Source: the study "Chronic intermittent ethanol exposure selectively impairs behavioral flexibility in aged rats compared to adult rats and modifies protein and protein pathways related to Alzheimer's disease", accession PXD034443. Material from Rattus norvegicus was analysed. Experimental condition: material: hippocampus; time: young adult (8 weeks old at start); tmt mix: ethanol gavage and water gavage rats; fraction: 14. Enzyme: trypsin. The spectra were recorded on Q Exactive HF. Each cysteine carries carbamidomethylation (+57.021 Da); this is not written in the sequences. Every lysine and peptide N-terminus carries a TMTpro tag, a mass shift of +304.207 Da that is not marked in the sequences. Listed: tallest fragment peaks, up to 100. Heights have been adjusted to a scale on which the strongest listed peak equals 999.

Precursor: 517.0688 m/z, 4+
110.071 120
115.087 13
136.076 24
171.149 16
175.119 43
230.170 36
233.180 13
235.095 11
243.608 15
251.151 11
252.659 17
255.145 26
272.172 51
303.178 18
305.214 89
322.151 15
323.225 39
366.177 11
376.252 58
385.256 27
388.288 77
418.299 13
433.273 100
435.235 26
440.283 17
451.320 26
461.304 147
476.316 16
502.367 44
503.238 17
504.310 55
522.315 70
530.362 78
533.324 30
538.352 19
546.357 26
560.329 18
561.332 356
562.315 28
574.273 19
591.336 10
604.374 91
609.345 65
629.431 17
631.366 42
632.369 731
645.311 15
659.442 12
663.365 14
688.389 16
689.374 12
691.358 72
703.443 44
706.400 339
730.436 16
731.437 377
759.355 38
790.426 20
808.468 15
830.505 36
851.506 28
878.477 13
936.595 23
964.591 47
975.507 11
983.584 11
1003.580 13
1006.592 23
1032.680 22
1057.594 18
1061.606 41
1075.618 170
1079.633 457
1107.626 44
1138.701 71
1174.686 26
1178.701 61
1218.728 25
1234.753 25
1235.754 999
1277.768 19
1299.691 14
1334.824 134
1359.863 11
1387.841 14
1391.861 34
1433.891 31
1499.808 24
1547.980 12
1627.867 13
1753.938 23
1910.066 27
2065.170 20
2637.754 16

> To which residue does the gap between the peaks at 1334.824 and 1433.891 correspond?
Taking the difference yields 99.067, in agreement with valine (V), residue mass 99.068.

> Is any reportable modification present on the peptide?
The answer is no.

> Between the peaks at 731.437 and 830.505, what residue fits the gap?
Difference 99.068, in line with valine (V) (residue mass 99.068).

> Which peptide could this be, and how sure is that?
{"AGAGAVVPKPSHLPR": 0.99}

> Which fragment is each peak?
1235.754 y8 | 632.369 b5 | 731.437 b6 | 561.332 b4 | 706.400 y6 | 1334.824 y9 | 110.071 imm H | 433.273 b2 | 604.374 a5 | 305.214 cleaved tag | 530.362 int(PK) | 1138.701 y7 | 522.315 y4 | 609.345 y5 | 376.252 b1 | 504.310 b3 | 272.172 y2 | 964.591 int(PKPSHL) | 502.367 int(PK-CO) | 703.443 a6 | 175.119 y1 | 830.505 b7 | 1433.891 y10 | 851.506 int(PKPSH) | 385.256 y3 | 435.235 int(PSHL) | 255.145 y2-NH3 | 1218.728 y8-NH3 | 629.431 int(VPK) | 688.389 y6-H2O | 476.316 a3 | 322.151 int(PSH) | 689.374 y6-NH3 | 1359.863 b9 | 251.151 int(HL) | 591.336 y5-H2O

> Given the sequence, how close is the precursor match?
Compared with the calculated m/z (517.0686), the error amounts to +0.4 ppm.

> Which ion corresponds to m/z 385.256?
Peak at m/z 385.256, assigned y3: the last 3 residues (LPR), charge 1+.

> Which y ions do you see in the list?
y1, y2, y3, y4, y5, y6, y7, y8, y9 and y10.

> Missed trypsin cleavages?
No.